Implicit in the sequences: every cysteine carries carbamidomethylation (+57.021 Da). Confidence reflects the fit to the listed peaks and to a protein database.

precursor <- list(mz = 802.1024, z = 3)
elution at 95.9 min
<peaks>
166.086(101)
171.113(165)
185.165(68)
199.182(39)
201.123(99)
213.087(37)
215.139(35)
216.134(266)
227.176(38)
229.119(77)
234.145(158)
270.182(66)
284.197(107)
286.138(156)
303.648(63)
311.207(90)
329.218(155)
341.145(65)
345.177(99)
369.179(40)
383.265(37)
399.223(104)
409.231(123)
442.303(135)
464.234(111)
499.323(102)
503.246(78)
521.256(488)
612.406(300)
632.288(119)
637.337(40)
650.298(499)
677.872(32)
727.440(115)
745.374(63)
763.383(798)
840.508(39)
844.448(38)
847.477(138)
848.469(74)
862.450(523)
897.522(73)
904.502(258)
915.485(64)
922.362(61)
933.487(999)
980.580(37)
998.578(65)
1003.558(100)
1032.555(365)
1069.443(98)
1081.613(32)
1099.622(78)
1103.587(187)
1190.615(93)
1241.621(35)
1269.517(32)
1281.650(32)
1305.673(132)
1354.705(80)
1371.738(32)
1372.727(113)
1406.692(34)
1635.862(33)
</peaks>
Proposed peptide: SKIIGIDLGTTN[Deamidated]SAVAVLEGTESK
Posterior probability: 70%
Also possible: SKIIGIDLGTTNSAVAVLEGTESK with an M+1 precursor (30%)
Deamidation and a 13C precursor both add about 1 Da.
Protein's organism: Streptococcus mutans | Observed mass: 2403.285 Da
Interpreted peaks, assuming the first:
- 171.113: internal IG
- 199.182: internal II-28
- 201.123: internal ID-28
- 216.134: b2
- 227.176: internal II
- 229.119: internal ID
- 234.145: y2
- 270.182: internal VAV
- 284.197: internal IIG
- 286.138: internal GID
- 311.207: b3-18
- 329.218: b3
- 345.177: y3-18
- 383.265: internal VAVL
- 399.223: internal IGID
- 442.303: b4
- 464.234: y4
- 499.323: b5
- 503.246: y5-18
- 521.256: y5
- 612.406: b6
- 632.288: y6-18
- 650.298: y6
- 677.872: b14-18(2+)
- 727.440: b7
- 745.374: y7-18
- 763.383: y7
- 840.508: b8
- 844.448: y8-18
- 862.450: y8
- 915.485: y9-18
- 933.487: y9
- 980.580: b10-18
- 998.578: b10
- 1032.555: y10
- 1081.613: b11-18
- 1099.622: b11
- 1103.587: y11
- 1190.615: y12
- 1354.705: b14-18
- 1372.727: b14
- 1406.692: y14

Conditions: Sample species: Streptococcus mutans serotype C. Sample details: material: cytoplasmic membrane; medium: Terleckyj defined medium; genotype: sfp deletion. Digestion was done with trypsin. Mass spectrometer used: Q Exactive HF.